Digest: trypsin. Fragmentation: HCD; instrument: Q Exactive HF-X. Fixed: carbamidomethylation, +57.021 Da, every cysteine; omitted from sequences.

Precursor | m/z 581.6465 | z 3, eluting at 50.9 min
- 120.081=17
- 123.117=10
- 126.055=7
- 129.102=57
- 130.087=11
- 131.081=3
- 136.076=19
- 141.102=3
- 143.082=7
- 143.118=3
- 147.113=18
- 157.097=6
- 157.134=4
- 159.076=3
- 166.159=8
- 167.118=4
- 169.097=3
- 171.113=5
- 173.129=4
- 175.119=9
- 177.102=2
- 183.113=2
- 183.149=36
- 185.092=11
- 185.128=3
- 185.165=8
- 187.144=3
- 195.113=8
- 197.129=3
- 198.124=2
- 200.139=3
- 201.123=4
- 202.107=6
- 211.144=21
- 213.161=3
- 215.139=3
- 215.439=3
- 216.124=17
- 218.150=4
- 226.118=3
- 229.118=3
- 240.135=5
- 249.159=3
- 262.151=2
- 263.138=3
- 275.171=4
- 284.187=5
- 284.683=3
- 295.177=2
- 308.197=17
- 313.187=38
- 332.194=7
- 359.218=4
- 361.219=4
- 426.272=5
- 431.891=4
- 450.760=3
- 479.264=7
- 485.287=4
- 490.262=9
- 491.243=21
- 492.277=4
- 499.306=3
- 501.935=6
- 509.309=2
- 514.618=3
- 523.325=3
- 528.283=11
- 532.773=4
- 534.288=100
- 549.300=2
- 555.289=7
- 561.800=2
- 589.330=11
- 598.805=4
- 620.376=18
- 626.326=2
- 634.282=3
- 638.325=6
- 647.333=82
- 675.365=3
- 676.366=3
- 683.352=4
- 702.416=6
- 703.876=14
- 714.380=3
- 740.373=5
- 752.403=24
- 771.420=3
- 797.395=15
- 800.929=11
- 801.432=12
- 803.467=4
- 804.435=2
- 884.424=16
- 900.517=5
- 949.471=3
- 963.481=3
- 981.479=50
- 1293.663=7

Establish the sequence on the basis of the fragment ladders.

Precursor m/z 581.6465, charge 3+, neutral mass 1741.918 Da.

With water plus a proton (19.018) as the starting point, the y ladder from the C-terminus reads:
y1 147.113: +128.095 = K
y2 218.150: +71.037 = A
y3 275.171: +57.021 = G
y4 332.194: +57.023 = G
y5 479.264: +147.070 = F
y6 626.326: +147.062 = F
y7 683.352: +57.026 = G
y8 740.373: +57.021 = G
y9 797.395: +57.022 = G
y10 884.424: +87.029 = S
y11 981.479: +97.055 = P
y? 1293.663: +312.184 = a gap consistent with R + R
From the last y ion to the whole peptide (MH+): 449.26 = unidentified residues

b series | from N-terminus | start H+ (1.007):
b2 143.082: +142.075 = a gap consistent with A + A
b3 240.135: +97.053 = P

The complement of y 1293.663 lies 210.13 from b 240.135: a gap, perhaps L/I + P

Result: [gap 142.075]P[gap 210.13][gap 312.184]PSGGGFFGGAK, incomplete where a mass is shown.

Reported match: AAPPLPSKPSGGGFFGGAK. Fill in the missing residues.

142.075 = AA (calculated 142.074)
210.13 = PL (calculated 210.137)
312.184 = PSK (calculated 312.180)
Calculated mass 1741.915 Da; observed 1741.918 Da.

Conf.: 99%
Assigned peaks:
ion	m/z
F immonium	120.081
y1-H2O	129.102
y1-NH3	130.087
b2	143.082
y1	147.113
y2-H2O	200.139
y2-NH3	201.123
y2	218.150
b3	240.135
y3	275.171
int(PSK-H2O)	295.177
int(PPL)	308.197
int(PSK)	313.187
y4	332.194
int(LPSK)	426.272
y5	479.264
y11++	491.243
y16+++	501.935
int(PLPSK)	523.325
y17+++	534.288
y12++	555.289
y13++	598.805
int(PPLPSK)	620.376
y6	626.326
y14-H2O++	638.325
y14++	647.333
y7	683.352
y15++	703.876
y8	740.373
y16++	752.403
y9	797.395
y17++	800.929
y17++ iso1	801.432
y10	884.424
y11	981.479
y14	1293.663